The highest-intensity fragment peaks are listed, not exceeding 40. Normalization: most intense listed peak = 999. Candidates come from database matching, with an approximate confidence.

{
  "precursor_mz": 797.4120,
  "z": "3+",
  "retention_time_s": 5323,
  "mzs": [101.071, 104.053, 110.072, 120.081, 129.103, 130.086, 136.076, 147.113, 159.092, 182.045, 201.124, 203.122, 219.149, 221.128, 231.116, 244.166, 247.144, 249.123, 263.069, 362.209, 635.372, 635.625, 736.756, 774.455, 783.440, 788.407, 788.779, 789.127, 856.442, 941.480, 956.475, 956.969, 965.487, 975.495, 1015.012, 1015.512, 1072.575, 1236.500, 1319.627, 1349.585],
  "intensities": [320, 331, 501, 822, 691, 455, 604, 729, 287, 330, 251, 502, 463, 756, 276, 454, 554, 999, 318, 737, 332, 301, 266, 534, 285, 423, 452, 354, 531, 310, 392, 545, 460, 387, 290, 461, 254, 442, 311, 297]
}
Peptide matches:
1. TFLVW(+31.99)INEEDHLRVISMQK (low, 40%)
2. other (low, 60%)
Peak annotations: y1+ 147.113; y14++ 856.442; y16++ 1015.012; b2+ 249.123; b3+ 362.209; y1-H2O+ 129.103; y1-NH3+ 130.086; y15-H2O++ 956.475; y15-NH3++ 956.969; a2+ 221.128; IS internal 201.124; immonium Q 101.071; immonium M 104.053; immonium H 110.072; immonium F 120.081; immonium W 159.092; y16++ iso1 1015.512

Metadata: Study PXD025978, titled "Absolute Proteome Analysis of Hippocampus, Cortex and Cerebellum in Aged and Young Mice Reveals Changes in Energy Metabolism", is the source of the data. The specimen is from Mus musculus. Conditions of this sample: strain: C57BL/10J; extract: SDS lysate, MED FASP LysC and trypsin digest. Enzymatic digestion was performed using trypsin. Acquired on Q Exactive HF with HCD.